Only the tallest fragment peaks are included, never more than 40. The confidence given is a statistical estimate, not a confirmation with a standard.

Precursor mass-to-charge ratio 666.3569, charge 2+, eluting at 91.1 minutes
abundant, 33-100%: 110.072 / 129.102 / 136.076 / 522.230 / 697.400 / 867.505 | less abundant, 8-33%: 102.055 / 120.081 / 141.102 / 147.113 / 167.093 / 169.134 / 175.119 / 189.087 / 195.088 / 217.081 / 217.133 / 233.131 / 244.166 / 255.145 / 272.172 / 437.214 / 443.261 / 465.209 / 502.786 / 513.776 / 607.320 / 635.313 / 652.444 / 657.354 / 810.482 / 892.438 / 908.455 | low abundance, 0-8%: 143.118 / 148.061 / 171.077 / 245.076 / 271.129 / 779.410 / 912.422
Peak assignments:
y1+ +R 175.119
y2+ +P 272.172
y6+ 697.400
y7+ +L 810.482
y8+ +G 867.505
y9++ +H 502.786
b2+ +[Formyl]-LE 271.129
b4+ +GH 465.209
b5+ +G 522.230
b6+ +L 635.313
y2-NH3+ 255.145
a4+ 437.214
a6+ 607.320
precursor-H2O++ 657.354
internal GH-CO 167.093
internal GH 195.088
imm E 102.055
imm H 110.072
Potential peptides:
1. [Formyl]-LEGHGLPTNLPR (confidence 90%)
Monoisotopic mass: 1330.6993 Da | Precursor error: -0.1 ppm | Explained intensity: 62% | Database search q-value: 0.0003 | Protein: EH domain-containing protein 2 (Ehd2, Q8BH64) | Protein positions: 517-528 | Measured neutral mass: 1330.699 Da | Residues whose order the peaks leave open: L1-E2, P7-L10

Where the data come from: The sample comes from Mus musculus. Conditions of this sample: genotype: wild type; material: heart; extract: integral membrane fraction (carbonate-extracted); time: adult. Protease used: trypsin.